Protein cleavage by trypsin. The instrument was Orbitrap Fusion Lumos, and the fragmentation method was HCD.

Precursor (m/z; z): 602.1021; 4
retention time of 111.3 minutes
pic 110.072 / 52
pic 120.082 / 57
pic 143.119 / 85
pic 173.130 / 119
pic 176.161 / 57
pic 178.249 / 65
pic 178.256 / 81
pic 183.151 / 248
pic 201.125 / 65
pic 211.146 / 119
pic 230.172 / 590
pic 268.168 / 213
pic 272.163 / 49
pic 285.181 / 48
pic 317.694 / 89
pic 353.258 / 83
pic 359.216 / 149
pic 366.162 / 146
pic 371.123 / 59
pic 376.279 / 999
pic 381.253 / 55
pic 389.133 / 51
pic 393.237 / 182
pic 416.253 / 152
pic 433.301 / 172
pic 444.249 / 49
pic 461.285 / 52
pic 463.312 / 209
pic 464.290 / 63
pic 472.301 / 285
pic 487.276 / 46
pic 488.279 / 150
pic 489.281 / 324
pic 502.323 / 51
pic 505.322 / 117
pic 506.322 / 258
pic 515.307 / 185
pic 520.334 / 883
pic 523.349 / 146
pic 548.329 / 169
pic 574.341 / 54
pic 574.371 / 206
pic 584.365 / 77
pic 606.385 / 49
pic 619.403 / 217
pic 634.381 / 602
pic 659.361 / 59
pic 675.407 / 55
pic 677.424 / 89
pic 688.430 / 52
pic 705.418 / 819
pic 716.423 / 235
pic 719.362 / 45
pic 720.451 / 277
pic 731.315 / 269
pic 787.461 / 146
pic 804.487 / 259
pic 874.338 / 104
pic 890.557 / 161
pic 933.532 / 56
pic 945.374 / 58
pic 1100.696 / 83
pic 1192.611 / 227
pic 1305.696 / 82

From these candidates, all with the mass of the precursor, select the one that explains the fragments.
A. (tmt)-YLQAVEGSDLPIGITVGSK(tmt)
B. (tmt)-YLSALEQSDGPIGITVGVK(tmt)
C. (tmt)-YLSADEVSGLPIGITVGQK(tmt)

Chosen: A ((tmt)-YLQAVEGSDLPIGITVGSK(tmt)).

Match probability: 99%
Peak annotations: 376.279: y(1); 463.312: y(2); 520.334: y(3); 619.403: y(4); 720.451: y(5); 890.557: y(7); 502.323: y(8)^2; 1100.696: y(9); 393.237: b(1); 506.322: b(2); 634.381: b(3); 705.418: b(4); 804.487: b(5); 933.532: b(6); 1192.611: b(9); 1305.696: b(10); 787.461: b(5)-17; 606.385: a(3); 677.424: a(4); 173.130: internal-TV-28; 183.151: internal-LP-28; 201.125: internal-TV; 211.146: internal-LP; 268.168: internal-PIG; 272.163: internal-GIT; 381.253: internal-LPIG; 389.133: internal-EGSD; 230.172: cleaved tag